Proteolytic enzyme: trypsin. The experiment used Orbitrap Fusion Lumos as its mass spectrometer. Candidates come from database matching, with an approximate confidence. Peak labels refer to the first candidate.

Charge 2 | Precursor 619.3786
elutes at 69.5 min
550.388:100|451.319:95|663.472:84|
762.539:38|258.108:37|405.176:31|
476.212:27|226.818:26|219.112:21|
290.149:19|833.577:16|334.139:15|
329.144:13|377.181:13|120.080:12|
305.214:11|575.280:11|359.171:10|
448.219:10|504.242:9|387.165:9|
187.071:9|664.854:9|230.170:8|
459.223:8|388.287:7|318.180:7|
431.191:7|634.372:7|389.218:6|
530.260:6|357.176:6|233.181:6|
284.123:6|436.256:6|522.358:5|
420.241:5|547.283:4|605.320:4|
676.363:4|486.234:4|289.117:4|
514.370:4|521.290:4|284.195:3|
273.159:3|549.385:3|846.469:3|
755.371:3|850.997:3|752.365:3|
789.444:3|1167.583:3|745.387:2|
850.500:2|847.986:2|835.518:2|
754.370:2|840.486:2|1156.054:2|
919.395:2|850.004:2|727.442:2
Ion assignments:
y1 +K[TMTpro]	451.319
y2 +V	550.388
y3 +I	663.472
y4 +V	762.539
y5 +A	833.577
b2 +AD	187.071
b3 +A	258.108
b4 +F	405.176
b5 +A	476.212
b6 +V	575.280
b4-H2O	387.165
a4	377.181
a5	448.219
a6	547.283
int(AF)	219.112
int(AVI)	284.195
int(AFA)	290.149
int(FAV)	318.180
int(DAF)	334.139
int(AFAV)	389.218
immonium F	120.080
cleaved tag	305.214
Proposed sequence: ADAFAVIVK[TMTpro] (0.99)
Modified residues: a TMTpro tag on K9 | Molecular formula: C52[13C]7H97N11[15N]2O15 | Theoretical neutral mass: 1236.7403 Da | Error: +1.9 ppm | Matched intensity: 73% | Cleavages seen: 7 of 8